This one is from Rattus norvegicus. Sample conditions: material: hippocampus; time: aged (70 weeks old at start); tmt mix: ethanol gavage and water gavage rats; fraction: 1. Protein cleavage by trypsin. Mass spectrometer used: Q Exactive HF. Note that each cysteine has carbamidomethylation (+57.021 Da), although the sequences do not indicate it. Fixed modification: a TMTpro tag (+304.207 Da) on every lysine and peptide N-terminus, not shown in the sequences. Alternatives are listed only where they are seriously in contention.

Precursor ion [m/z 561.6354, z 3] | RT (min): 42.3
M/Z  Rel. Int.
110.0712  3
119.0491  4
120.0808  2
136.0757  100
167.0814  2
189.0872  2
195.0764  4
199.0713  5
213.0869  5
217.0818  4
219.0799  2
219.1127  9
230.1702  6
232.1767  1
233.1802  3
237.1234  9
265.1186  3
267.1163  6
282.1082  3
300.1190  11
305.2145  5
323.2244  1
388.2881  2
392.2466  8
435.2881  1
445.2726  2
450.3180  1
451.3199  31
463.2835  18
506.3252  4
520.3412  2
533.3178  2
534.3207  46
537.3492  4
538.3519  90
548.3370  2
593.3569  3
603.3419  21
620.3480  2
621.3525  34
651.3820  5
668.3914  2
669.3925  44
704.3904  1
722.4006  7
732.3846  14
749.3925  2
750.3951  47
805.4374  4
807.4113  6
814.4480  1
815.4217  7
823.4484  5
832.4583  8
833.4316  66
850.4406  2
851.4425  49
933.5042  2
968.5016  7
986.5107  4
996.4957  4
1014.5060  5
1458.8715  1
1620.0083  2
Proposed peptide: SAASETYMSK (confidence 99%)
Molecular formula: C60[13C]14H121N13[15N]4O24S
Calculated monoisotopic mass: 1681.8842 Da
Bond coverage: 9 of 9
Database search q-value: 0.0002
From protein: SLIT-ROBO Rho GTPase activating protein 3 (Srgap3, A0A8I6GHT9)
Position in protein: 413-422
Measured neutral mass: 1681.884 Da
Order not shown by the fragments: none
Matched peaks: 451.32 is y1, 538.35 is y2, 669.39 is y3, 832.46 is y4, 933.50 is y5, 392.25 is b1, 463.28 is b2, 534.32 is b3, 621.35 is b4, 750.40 is b5, 851.44 is b6, 1014.51 is b7, 520.34 is y2-H2O, 651.38 is y3-H2O, 814.45 is y4-H2O, 815.42 is y4-NH3, 445.27 is b2-H2O, 603.34 is b4-H2O, 732.38 is b5-H2O, 833.43 is b6-H2O, 996.50 is b7-H2O, 435.29 is a2, 506.33 is a3, 593.36 is a4, 722.40 is a5, 823.45 is a6, 986.51 is a7, 189.09 is internal SE-CO, 199.07 is internal SE-H2O, 217.08 is internal SE, 219.08 is internal MS, 237.12 is internal TY-CO, 265.12 is internal TY, 136.08 is immonium Y, 305.21 is whole tag